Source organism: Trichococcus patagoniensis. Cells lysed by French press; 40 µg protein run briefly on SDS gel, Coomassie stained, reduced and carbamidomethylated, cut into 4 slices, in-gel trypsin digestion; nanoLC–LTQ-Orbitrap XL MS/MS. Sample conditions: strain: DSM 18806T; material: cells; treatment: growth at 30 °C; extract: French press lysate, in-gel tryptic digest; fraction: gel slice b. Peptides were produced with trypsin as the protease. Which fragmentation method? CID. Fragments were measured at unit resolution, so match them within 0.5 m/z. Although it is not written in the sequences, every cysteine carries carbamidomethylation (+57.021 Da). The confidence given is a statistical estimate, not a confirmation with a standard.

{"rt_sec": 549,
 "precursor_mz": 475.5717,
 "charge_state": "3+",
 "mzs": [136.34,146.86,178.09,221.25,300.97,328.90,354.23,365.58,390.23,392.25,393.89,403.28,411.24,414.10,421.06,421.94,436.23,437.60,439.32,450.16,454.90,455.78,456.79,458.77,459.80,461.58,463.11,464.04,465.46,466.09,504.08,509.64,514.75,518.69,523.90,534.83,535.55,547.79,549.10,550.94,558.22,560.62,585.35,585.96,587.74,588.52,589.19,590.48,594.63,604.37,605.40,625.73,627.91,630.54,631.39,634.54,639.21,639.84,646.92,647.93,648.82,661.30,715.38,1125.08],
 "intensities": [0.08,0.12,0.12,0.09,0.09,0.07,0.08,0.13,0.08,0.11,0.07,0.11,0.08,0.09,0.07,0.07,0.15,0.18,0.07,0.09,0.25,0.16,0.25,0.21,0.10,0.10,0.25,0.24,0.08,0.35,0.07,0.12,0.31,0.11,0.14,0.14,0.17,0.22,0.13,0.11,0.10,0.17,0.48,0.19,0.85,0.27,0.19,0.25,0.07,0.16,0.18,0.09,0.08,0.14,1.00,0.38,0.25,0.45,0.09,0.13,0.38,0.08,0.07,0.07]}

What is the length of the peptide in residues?
Residue count: 12.

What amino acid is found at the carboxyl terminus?
That is lysine (K).

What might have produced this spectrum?
YSKGDREEELAK
Confidence: high

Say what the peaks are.
y11^2 (631.39), y10^2 (587.74), b11^2 (639.84), y9-18^2 (514.75), b9^2 (547.79), y5 (589.19), y7^2 (437.60), b10^2 (604.37), b4 (436.23), y9^2 (523.90), b6^2 (354.23)

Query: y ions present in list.
y5, y7, y9, y10 and y11.

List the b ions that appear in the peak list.
b4, b6, b9, b10 and b11.

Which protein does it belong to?
Putative Zn finger protein (C8U37_10674, A0A2T5IM91), residues 142 to 153.